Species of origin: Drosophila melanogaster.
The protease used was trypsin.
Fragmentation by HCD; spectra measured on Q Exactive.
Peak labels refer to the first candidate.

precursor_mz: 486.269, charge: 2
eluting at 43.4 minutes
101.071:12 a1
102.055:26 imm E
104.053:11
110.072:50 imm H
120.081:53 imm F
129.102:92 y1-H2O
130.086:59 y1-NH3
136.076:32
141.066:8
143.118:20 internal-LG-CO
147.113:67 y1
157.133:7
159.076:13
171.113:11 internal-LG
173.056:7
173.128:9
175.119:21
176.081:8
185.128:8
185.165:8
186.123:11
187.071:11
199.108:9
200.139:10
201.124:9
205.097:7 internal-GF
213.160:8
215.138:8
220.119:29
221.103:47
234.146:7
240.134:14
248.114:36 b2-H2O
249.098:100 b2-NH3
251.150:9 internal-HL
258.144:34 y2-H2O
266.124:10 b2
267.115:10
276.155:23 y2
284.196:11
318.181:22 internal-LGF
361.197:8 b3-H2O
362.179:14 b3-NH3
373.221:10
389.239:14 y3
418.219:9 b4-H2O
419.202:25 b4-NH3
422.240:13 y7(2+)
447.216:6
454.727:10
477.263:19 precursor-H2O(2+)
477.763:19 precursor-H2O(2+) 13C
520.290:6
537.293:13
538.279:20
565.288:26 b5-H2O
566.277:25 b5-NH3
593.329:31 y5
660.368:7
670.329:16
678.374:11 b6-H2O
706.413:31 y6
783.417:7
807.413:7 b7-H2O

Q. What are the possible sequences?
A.
* QHLGFLEK [firm]

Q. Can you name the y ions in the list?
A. y1, y2, y3, y5, y6 and y7.

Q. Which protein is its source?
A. Probable U3 small nucleolar RNA-associated protein 11 (CG1789, Q9W3C0), residues 25 to 32.

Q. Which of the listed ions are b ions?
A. b2.

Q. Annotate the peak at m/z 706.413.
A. The identity of the m/z 706.413 peak is y6: the last 6 residues (LGFLEK), charge 1+.